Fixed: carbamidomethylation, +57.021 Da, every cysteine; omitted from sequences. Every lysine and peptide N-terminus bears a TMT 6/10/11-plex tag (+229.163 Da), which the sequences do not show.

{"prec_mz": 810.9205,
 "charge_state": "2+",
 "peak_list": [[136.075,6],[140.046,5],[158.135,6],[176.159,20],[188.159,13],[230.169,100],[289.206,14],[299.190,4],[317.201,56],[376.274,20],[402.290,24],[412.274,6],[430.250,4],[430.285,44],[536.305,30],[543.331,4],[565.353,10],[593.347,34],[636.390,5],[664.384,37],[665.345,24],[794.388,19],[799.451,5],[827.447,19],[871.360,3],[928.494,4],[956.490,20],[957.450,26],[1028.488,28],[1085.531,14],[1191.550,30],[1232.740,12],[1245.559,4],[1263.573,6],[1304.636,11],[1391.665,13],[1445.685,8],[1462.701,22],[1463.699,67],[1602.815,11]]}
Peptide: SIYAYEECK [very strong, 99%]
Molecular formula: C67[13C]8H115N13[15N]2O22S; Calculated monoisotopic mass: 1619.8271 Da; Mass error: -0.4 ppm; Matched intensity: 75%; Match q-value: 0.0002; Protein: Integrin alpha-2 domain-containing protein (NEMVEDRAFT_v1g238305, A7RHH6); Protein's organism: Nematostella vectensis; Observed mass: 1619.826 Da
Peak identities: 136.075 Y immonium, 230.169 intact tag, 289.206 a1, 317.201 b1, 376.274 y1, 402.290 a2, 412.274 b2-H2O, 430.285 b2, 536.305 y2, 565.353 a3, 593.347 b3, 636.390 a4, 664.384 b4, 665.345 y3, 794.388 y4, 799.451 a5, 827.447 b5, 928.494 a6, 956.490 b6, 957.450 y5, 1028.488 y6, 1085.531 b7, 1191.550 y7, 1245.559 b8, 1304.636 y8

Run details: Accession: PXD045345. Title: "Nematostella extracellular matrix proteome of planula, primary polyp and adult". The sample analysed here came from Nematostella vectensis. Sample details: material: decellularized mesoglea (extracellular matrix). Proteins were digested with trypsin. The data come from Q Exactive.